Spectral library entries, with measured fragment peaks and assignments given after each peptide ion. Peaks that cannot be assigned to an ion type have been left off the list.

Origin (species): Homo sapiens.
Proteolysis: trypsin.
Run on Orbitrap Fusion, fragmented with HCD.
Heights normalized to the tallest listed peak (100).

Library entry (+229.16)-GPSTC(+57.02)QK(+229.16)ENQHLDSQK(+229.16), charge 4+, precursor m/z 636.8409
pico 110.071 intens. 35 H immonium
pico 230.170 intens. 16 tag ion
pico 251.150 intens. 3 internal HL
pico 376.275 intens. 15 y1
pico 471.276 intens. 3 b3
pico 478.772 intens. 12 y6++
pico 487.305 intens. 3 y2-NH3
pico 504.334 intens. 12 y2
pico 572.327 intens. 7 b4
pico 575.963 intens. 30 b11+++
pico 591.367 intens. 52 y3
pico 599.820 intens. 3 y8++
pico 601.349 intens. 3 internal K(+229.16)EN
pico 609.340 intens. 16 b7++
pico 613.657 intens. 15 b12+++
pico 632.339 intens. 17 parent-H2O++++
pico 632.587 intens. 36 parent-NH3++++
pico 632.837 intens. 30 parent-NH3++++ iso1
pico 652.000 intens. 35 b13+++
pico 673.861 intens. 19 b8++
pico 681.014 intens. 5 b14+++
pico 688.381 intens. 4 y4-H2O
pico 689.372 intens. 3 y4-NH3
pico 706.394 intens. 100 y4
pico 730.883 intens. 28 b9++
pico 786.396 intens. 5 b10-NH3++
pico 794.912 intens. 92 b10++
pico 819.478 intens. 50 y5
pico 863.442 intens. 15 b11++
pico 956.538 intens. 8 y6
Confidence: 0.99

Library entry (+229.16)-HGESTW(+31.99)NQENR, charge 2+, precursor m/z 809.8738
pico 112.086 intens. 7 R-NH3 immonium
pico 175.119 intens. 21 y1
pico 230.170 intens. 77 tag ion
pico 272.135 intens. 10 y2-NH3
pico 289.162 intens. 34 y2
pico 339.233 intens. 14 a1
pico 367.229 intens. 48 b1
pico 480.224 intens. 5 b6++
pico 537.244 intens. 7 b7++
pico 546.261 intens. 11 y4
pico 553.293 intens. 32 b3
pico 601.274 intens. 11 b8++
pico 640.323 intens. 15 b4
pico 643.275 intens. 7 y5-NH3
pico 741.375 intens. 6 b5
pico 800.870 intens. 21 parent-H2O++
pico 801.363 intens. 49 parent-NH3++
pico 861.348 intens. 53 y6-NH3
pico 959.442 intens. 12 b6
pico 979.419 intens. 10 y7
pico 1066.453 intens. 37 y8
pico 1073.480 intens. 20 b7
pico 1195.498 intens. 11 y9
pico 1201.547 intens. 9 b8
pico 1235.501 intens. 6 y10-NH3
pico 1252.519 intens. 100 y10
pico 1302.588 intens. 9 a9
pico 1330.586 intens. 22 b9
Confidence: 0.90

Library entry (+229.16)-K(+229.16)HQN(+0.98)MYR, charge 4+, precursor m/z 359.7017
pico 101.071 intens. 17 Q immonium
pico 110.071 intens. 72 H immonium
pico 112.087 intens. 12 R-NH3 immonium
pico 136.076 intens. 18 Y immonium
pico 158.092 intens. 22 y1-NH3
pico 175.119 intens. 85 y1
pico 230.170 intens. 100 tag ion
pico 242.168 intens. 10 b2+++
pico 294.218 intens. 53 b1++
pico 321.156 intens. 19 y2-NH3
pico 323.196 intens. 10 b4+++
pico 338.182 intens. 30 y2
pico 362.747 intens. 45 b2++
pico 469.223 intens. 70 y3
pico 584.250 intens. 18 y4
pico 587.429 intens. 15 b1
Confidence: 0.99

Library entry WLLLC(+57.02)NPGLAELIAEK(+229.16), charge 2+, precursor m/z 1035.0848
pico 133.043 intens. 4 C(cam) immonium
pico 159.092 intens. 9 W immonium
pico 199.181 intens. 6 internal LL-CO
pico 227.175 intens. 8 internal LL
pico 230.170 intens. 14 tag ion
pico 268.166 intens. 5 internal PGL
pico 272.176 intens. 35 a2
pico 274.122 intens. 5 internal LC(+57.02)
pico 275.081 intens. 9 internal C(+57.02)N
pico 300.170 intens. 60 b2
pico 339.202 intens. 4 internal PGLA
pico 376.276 intens. 30 y1
pico 387.205 intens. 7 internal LLC(+57.02)
pico 388.164 intens. 3 internal LC(+57.02)N
pico 413.255 intens. 28 b3
pico 468.245 intens. 9 internal PGLAE
pico 498.344 intens. 3 a4
pico 501.248 intens. 3 internal LLC(+57.02)N
pico 505.319 intens. 21 y2
pico 526.338 intens. 4 b4
pico 576.355 intens. 53 y3
pico 581.329 intens. 9 internal PGLAEL
pico 635.385 intens. 6 y10++
pico 689.440 intens. 29 y4
pico 783.386 intens. 4 b6-NH3
pico 802.524 intens. 28 y5
pico 913.558 intens. 6 y6-H2O
pico 931.567 intens. 27 y6
pico 937.466 intens. 3 b8-NH3
pico 1002.604 intens. 43 y7
pico 1115.688 intens. 12 y8
pico 1172.709 intens. 19 y9
pico 1251.757 intens. 4 y10-H2O
pico 1269.762 intens. 100 y10
pico 1366.781 intens. 3 y11-NH3
pico 1383.804 intens. 21 y11
pico 1543.835 intens. 19 y12
pico 1656.919 intens. 6 y13
pico 1769.997 intens. 3 y14
Confidence: 0.99

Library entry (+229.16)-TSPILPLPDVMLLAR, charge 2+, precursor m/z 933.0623
pico 175.119 intens. 16 y1
pico 183.149 intens. 4 internal PI-CO
pico 211.144 intens. 7 internal PI
pico 213.087 intens. 4 internal PD
pico 230.170 intens. 27 tag ion
pico 298.176 intens. 3 internal SPI
pico 303.223 intens. 11 a1
pico 312.155 intens. 9 internal PDV
pico 331.218 intens. 33 b1
pico 342.214 intens. 3 y3-NH3
pico 359.240 intens. 3 y3
pico 390.255 intens. 14 a2
pico 400.240 intens. 8 b2-H2O
pico 418.250 intens. 51 b2
pico 423.223 intens. 5 internal PLPD
pico 443.196 intens. 4 internal PDVM
pico 497.293 intens. 3 b3-H2O
pico 522.293 intens. 3 internal PLPDV
pico 556.280 intens. 3 internal PDVML
pico 600.393 intens. 19 a4
pico 628.388 intens. 45 b4
pico 653.334 intens. 4 internal PLPDVM
pico 669.367 intens. 3 internal PDVMLL
pico 702.434 intens. 53 y6
pico 713.477 intens. 18 a5
pico 741.472 intens. 73 b5
pico 914.515 intens. 20 y8
pico 923.617 intens. 4 a7
pico 924.059 intens. 10 parent-H2O++
pico 951.609 intens. 29 b7
pico 1027.598 intens. 5 y9
pico 1107.626 intens. 3 y10-NH3
pico 1124.651 intens. 100 y10
pico 1163.689 intens. 14 b9
pico 1237.734 intens. 22 y11
pico 1350.818 intens. 7 y12
pico 1393.799 intens. 3 b11
pico 1447.872 intens. 54 y13
pico 1506.885 intens. 3 b12
pico 1534.904 intens. 24 y14
Confidence: 0.99